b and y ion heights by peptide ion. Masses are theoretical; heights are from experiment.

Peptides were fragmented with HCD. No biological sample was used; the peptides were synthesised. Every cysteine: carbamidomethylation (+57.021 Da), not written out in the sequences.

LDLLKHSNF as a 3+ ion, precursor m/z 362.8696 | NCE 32
166.086  781 [y1]
229.118  999 [b2]
280.129  76 [y2]
342.202  161 [b3]
373.203  91 [y6^2]
504.220  581 [y4]
632.315  408 [y5]
745.399  308 [y6]

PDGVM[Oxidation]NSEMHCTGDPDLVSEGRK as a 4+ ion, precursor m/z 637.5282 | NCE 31
147.113  22 [y1]
213.087  103 [b2]
270.108  25 [b3]
288.659  45 [y5^2]
338.193  51 [y6^2]
360.235  46 [y3]
369.177  18 [b4]
394.735  39 [y7^2]
489.278  52 [y4]
500.775  110 [y9^2]
524.247  23 [y14^3]
576.310  395 [y5]
637.323  999 [y12^2]
675.378  137 [y6]
717.338  22 [y13^2]
726.979  37 [y19^3]
774.282  292 [b14^2]
779.009  20 [y21^3]
788.462  37 [y7]
817.351  23 [y22^3]
880.321  316 [b16^2]
936.863  82 [b17^2]
1000.542  18 [y9]

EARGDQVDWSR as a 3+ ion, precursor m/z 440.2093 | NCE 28
175.119  78 [y1]
262.151  157 [y2]
282.132  27 [y4^2]
329.151  65 [b6^2]
448.230  450 [y3]
529.237  130 [b5]
529.239  130 [b9^2]
563.257  999 [y4]
595.289  28 [y10^2]
657.295  539 [b6]
662.326  160 [y5]
871.390  28 [b8]

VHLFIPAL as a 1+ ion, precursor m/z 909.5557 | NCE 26
237.135  106 [b2]
300.192  89 [y3]
350.219  186 [b3]
413.276  35 [y4]
497.287  471 [b4]
610.371  999 [b5]
673.428  5 [y6]
707.424  22 [b6]
778.461  28 [b7]
810.487  8 [y7]

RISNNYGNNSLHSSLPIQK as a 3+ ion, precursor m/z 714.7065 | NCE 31
147.113  661 [y1]
275.171  259 [y2]
374.690  123 [b6^2]
455.261  329 [y8^2]
485.308  485 [y4]
517.244  213 [b9^2]
560.760  201 [b10^2]
685.832  568 [b12^2]
729.348  226 [b13^2]
772.456  346 [y7]
772.864  402 [b14^2]
829.406  999 [b15^2]
877.932  290 [b16^2]
909.515  369 [y8]
919.438  228 [b8]
934.474  630 [b17^2]
998.503  214 [b18^2]
1033.481  228 [b9]
1120.513  207 [b10]
1233.597  450 [b11]

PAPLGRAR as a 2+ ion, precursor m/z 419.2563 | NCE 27
169.097  166 [b2]
175.119  67 [y1]
335.211  999 [y6^2]
370.730  182 [y7^2]
459.279  31 [y4]
572.363  21 [y5]
669.415  241 [y6]
740.453  61 [y7]

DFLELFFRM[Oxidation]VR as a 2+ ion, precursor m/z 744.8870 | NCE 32
175.119  466 [y1]
263.103  688 [b2]
274.187  96 [y2]
376.187  328 [b3]
421.223  52 [y3]
436.234  29 [y6^2]
492.776  314 [y7^2]
505.229  340 [b4]
557.297  30 [y8^2]
613.839  40 [y9^2]
618.313  119 [b5]
687.374  999 [y10^2]
724.392  60 [y5]
765.382  56 [b6]
871.461  30 [y6]
912.450  17 [b7]
1068.551  86 [b8]
1215.587  23 [b9]
1314.655  65 [b10]